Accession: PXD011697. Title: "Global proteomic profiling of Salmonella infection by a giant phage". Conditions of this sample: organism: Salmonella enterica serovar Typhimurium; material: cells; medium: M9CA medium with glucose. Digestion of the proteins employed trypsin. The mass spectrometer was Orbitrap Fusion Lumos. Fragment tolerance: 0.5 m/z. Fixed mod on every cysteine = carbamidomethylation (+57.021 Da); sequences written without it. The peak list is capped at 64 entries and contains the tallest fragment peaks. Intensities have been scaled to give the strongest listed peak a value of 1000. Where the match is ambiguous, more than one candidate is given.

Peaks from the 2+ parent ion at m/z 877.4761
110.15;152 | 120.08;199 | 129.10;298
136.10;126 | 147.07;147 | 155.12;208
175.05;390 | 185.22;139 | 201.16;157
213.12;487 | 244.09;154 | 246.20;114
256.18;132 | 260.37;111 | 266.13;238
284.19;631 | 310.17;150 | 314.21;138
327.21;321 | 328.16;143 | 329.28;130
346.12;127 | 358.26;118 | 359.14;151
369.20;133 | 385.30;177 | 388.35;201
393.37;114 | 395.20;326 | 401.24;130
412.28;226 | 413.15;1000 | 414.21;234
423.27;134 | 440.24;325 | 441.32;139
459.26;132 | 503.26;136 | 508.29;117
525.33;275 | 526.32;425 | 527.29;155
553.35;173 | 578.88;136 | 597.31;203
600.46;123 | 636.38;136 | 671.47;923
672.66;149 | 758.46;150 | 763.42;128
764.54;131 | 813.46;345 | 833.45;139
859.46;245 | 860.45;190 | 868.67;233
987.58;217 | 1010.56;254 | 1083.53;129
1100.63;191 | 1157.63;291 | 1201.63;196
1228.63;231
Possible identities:
1. [Delta:H(2)C(2)]-KGDIITLSNDPTNLAR, 0.35
Observed mass: 1752.938 Da
Fragment matches: b1 (155.12), y1 (175.05), y2 (246.20), b3-NH3 (310.17), b3 (327.21), y3 (359.14), a4 (412.28), b4-NH3 (423.27), b4 (440.24), a5 (525.33), b5 (553.35), b6-H2O (636.38), y6 (671.47), y6 isotope (672.66), precursor-H2O++ (868.67), y9 (987.58), b10 (1083.53), y10 (1100.63), y11 (1201.63)